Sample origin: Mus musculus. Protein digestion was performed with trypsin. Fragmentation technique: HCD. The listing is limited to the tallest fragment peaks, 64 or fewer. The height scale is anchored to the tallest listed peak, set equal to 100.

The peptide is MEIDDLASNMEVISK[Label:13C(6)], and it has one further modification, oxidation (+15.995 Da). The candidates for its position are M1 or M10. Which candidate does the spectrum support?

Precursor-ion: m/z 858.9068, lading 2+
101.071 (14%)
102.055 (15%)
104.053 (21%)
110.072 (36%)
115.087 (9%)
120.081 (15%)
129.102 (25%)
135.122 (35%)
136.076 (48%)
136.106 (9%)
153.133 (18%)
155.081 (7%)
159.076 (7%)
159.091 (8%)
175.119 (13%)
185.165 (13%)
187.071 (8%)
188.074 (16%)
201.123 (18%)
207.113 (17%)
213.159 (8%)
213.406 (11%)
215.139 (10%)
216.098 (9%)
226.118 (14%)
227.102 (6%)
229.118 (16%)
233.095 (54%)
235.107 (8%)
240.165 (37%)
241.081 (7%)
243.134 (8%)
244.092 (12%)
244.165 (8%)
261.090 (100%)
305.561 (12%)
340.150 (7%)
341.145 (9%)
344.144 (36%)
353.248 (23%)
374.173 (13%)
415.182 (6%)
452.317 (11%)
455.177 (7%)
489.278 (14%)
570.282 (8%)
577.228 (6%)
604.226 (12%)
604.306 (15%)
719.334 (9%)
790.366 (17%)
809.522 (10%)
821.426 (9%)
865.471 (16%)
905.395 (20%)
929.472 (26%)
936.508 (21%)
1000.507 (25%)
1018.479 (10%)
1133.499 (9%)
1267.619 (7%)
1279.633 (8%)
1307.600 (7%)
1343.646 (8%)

There is a fit between b2 at 261.090, y8 at 929.472 and y9 at 1000.507 and M10, and none between b2 at 261.090, y8 at 929.472 and y9 at 1000.507 and M1. site: M10 | peptide: MEIDDLASNM[Oxidation]EVISK[Label:13C(6)].

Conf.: very high
Identified fragments: 153.133 (y1); 240.165 (y2); 353.248 (y3); 452.317 (y4); 929.472 (y8); 1000.507 (y9); 1343.646 (y12); 261.090 (b2); 374.173 (b3); 604.226 (b5); 135.122 (y1-H2O); 136.106 (y1-NH3); 865.471 (y8-CH4SO); 936.508 (y9-CH4SO); 233.095 (a2); 344.144 (int(IDD)); 415.182 (int(DDLA)); 102.055 (Imm-E); 104.053 (Imm-M)